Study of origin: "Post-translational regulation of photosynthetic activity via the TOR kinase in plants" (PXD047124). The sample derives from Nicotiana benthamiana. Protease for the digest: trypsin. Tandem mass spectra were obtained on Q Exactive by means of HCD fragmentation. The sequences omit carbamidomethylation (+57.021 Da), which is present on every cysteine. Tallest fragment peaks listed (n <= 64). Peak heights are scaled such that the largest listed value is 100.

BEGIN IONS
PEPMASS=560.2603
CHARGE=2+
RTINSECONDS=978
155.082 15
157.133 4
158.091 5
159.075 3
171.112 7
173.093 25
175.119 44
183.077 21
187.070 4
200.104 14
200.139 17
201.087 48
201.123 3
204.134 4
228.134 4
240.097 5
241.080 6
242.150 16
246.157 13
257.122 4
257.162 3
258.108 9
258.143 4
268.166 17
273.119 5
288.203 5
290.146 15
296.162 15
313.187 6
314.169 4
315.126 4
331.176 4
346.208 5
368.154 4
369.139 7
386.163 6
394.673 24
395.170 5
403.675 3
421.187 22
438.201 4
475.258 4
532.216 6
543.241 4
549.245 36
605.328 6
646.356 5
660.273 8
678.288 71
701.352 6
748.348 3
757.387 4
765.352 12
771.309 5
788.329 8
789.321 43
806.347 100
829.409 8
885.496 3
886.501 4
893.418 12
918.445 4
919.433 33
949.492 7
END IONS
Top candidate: EAIQEQMDR
ID confidence: high, 99%
Modified residues: none | Molecular formula: C44H74N14O18S | Theoretical neutral mass: 1118.5026 Da | Error: +3.1 ppm | Backbone bonds with an ion: 7 of 8 | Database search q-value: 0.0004 | Precursor neutral mass: 1118.506 Da
Ion assignments: 175.119 y1 | 290.146 y2 | 421.187 y3 | 549.245 y4 | 678.288 y5 | 806.347 y6 | 403.675 y6++ | 919.433 y7 | 201.087 b2 | 314.169 b3 | 158.091 y1-NH3 | 273.119 y2-NH3 | 532.216 y4-NH3 | 660.273 y5-H2O | 788.329 y6-H2O | 789.321 y6-NH3 | 394.673 y6-H2O++ | 183.077 b2-H2O | 296.162 b3-H2O | 173.093 a2 | 240.097 int(QE-H2O) | 242.150 int(IQ) | 258.108 int(QE) | 313.187 int(AIQ)